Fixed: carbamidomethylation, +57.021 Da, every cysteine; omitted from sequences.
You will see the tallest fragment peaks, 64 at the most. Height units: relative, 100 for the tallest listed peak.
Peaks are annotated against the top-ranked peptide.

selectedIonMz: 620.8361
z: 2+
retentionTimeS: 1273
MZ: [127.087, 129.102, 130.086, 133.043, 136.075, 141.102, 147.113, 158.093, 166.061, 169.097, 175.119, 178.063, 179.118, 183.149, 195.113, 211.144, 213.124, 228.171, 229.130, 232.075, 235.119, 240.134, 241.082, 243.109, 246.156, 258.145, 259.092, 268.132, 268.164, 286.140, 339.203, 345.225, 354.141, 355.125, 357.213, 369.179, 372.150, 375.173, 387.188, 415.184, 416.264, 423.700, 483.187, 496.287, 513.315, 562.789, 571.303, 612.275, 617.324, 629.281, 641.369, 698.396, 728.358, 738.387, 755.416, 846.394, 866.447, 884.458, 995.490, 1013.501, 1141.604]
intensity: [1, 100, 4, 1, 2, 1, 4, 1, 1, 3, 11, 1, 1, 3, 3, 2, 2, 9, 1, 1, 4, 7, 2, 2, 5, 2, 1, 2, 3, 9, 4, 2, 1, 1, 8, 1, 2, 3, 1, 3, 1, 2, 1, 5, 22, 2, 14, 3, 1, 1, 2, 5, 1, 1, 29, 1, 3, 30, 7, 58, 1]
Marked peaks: int(PA-CO) = 141.102 | y1-NH3 = 158.093 | int(PA) = 169.097 | y1 = 175.119 | b2-NH3 = 211.144 | b2 = 228.171 | y2-NH3 = 229.130 | int(KE-H2O) = 240.134 | int(EE-H2O) = 241.082 | int(GGQ) = 243.109 | y2 = 246.156 | int(KE) = 258.145 | int(EE) = 259.092 | int(PAV) = 268.164 | b3-H2O = 339.203 | y3 = 345.225 | b3 = 357.213 | int(KEE-H2O) = 369.179 | int(EGGQ) = 372.150 | int(KEE) = 387.188 | y4 = 416.264 | y5-NH3 = 496.287 | y5 = 513.315 | y11-NH3 2+ = 562.789 | y11 2+ = 571.303 | y6 = 641.369 | y7 = 698.396 | b7 = 728.358 | y8-NH3 = 738.387 | y8 = 755.416 | y9-H2O = 866.447 | y9 = 884.458 | y10-H2O = 995.490 | y10 = 1013.501 | y11 = 1141.604
Best candidate: VKEEGGQPAVAR - 99%
Mods: none
Calculated mass: 1239.6571 Da
Precursor error: +0.4 ppm
Share of listed intensity explained: 61%
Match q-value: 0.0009
Protein match: DNA-directed RNA polymerase subunit beta' (rpoC, Q73JJ8)
Position in protein: 1301-1312
Organism: Treponema denticola
Stretches of unproven order: none

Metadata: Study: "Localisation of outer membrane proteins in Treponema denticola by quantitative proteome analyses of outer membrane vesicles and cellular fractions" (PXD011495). Sample species: Treponema denticola ATCC 35405. Experimental condition: strain: ATCC 35405. The peptides come from proteins digested with trypsin. Instrument of acquisition: Q Exactive.